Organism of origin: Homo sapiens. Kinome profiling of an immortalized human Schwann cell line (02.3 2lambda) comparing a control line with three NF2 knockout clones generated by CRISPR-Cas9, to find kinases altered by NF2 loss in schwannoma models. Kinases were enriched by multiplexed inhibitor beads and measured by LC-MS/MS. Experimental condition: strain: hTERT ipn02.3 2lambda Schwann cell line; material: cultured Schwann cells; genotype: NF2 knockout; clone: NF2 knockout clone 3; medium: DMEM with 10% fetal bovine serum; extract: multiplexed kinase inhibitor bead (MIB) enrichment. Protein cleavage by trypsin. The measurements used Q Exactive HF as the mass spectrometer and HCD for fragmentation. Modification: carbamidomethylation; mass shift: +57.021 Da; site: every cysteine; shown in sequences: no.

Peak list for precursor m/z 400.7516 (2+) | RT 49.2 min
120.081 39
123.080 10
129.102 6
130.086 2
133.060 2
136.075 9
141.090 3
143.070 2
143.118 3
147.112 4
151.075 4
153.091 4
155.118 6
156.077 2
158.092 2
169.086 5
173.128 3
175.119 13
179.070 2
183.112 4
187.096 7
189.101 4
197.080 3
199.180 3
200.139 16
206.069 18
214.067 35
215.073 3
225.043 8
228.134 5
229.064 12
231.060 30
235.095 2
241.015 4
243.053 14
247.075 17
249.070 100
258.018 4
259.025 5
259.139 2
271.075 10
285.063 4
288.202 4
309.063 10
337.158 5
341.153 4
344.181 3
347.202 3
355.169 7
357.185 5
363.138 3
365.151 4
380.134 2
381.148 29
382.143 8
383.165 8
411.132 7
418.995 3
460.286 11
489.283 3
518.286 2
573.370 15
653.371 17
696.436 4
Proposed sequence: NLLLATR
ID confidence: high, 90%
PTMs: none
Chemical formula: C35H65N11O10
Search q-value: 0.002
Taxon: Homo sapiens
Observed mass: 799.489 Da
Order not shown by the fragments: N1-L2, A5-T6
Peak annotations:
158.092 → y1-NH3
175.119 → y1
200.139 → a2
228.134 → b2
259.139 → y2-NH3
347.202 → y3
460.286 → y4
573.370 → y5